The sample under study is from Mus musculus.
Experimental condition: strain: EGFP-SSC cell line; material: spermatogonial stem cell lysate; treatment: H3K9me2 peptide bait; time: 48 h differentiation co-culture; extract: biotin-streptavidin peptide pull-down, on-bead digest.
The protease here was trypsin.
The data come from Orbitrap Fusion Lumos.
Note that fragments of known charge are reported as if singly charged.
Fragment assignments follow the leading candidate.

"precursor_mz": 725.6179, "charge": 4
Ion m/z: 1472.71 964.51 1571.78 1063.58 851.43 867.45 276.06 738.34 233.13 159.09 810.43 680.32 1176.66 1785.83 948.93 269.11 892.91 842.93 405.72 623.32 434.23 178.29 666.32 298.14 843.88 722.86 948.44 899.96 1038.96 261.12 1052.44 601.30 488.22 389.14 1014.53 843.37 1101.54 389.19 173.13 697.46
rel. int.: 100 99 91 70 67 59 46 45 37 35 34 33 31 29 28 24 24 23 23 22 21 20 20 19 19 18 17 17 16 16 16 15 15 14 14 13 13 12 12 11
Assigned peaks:
mz,ion
810.43,y(7)+
405.72,y(7)++
867.45,y(8)+ +G
434.23,y(8)++
1014.53,y(9)+ +F
1101.54,y(10)+ +S
269.11,b(2)+ +MH
1052.44,b(8)+
680.32,b(11)++ +PPL
1472.71,b(12)+ +L
1571.78,b(13)+ +V
842.93,b(14)++ +L
899.96,b(15)++ +N
Candidates, best first:
  MHEQQFNHPPLLVLNSFGPQGMHIK: fairly high
Elemental formula: C131H199N37O34S2 | Monoisotopic mass: 2898.4422 Da | Explained intensity: 38% | Taxon: Mus musculus | Precursor neutral mass: 2898.442 Da | Stretches of unproven order: M1-H2, E3-H8, P9-L11, P19-K25